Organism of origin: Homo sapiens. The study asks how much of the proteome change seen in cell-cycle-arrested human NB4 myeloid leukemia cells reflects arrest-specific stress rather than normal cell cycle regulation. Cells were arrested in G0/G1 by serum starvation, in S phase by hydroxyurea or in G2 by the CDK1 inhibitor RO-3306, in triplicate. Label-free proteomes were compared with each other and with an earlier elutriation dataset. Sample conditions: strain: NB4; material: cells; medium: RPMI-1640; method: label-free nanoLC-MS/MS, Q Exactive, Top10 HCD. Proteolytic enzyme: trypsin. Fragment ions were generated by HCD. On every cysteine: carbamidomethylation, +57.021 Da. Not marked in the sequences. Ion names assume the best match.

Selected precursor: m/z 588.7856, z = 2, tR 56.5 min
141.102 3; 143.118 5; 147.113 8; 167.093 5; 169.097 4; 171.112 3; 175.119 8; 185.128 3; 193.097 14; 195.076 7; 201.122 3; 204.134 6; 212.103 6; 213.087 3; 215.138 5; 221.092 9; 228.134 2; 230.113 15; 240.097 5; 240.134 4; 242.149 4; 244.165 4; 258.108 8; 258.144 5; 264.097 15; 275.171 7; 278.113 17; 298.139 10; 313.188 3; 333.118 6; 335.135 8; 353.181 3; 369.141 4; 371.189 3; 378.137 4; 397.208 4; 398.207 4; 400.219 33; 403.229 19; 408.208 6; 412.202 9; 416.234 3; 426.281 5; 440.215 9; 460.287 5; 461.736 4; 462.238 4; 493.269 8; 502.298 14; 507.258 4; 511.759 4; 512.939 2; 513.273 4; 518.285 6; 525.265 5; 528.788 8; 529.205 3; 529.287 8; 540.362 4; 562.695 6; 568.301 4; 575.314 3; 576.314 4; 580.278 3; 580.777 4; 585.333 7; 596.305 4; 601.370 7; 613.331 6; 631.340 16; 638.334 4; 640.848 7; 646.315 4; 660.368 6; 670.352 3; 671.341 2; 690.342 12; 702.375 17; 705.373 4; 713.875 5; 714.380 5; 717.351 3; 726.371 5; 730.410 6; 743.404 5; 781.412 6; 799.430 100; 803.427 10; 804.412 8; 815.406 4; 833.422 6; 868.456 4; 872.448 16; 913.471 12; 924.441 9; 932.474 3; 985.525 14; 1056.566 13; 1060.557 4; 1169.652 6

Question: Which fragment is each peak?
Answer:
147.113 → y1
204.134 → y2
275.171 → y3
403.229 → y5
502.298 → y6
631.340 → y7
702.375 → y8
799.430 → y9
400.219 → y9^2
913.471 → y10
264.097 → b2
378.137 → b3
258.144 → y3-NH3
613.331 → y7-H2O
781.412 → y9-H2O
529.205 → b5-NH3
580.278 → precursor-NH3^2
228.134 → VGA internal
298.139 → PAE internal
397.208 → PAEV internal
525.265 → PAEVGA internal
580.777 → precursor-NH3^2 iso1

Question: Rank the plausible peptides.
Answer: [Carbamyl]-GYNPAEVGAAGK - confident

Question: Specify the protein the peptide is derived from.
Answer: Translation initiation factor eIF2B subunit epsilon (EIF2B5, Q13144), residues 482 to 493.

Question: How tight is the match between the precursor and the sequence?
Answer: Since the calculated m/z is 588.7858, the error works out to -0.4 ppm.

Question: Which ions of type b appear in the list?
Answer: b2 and b3.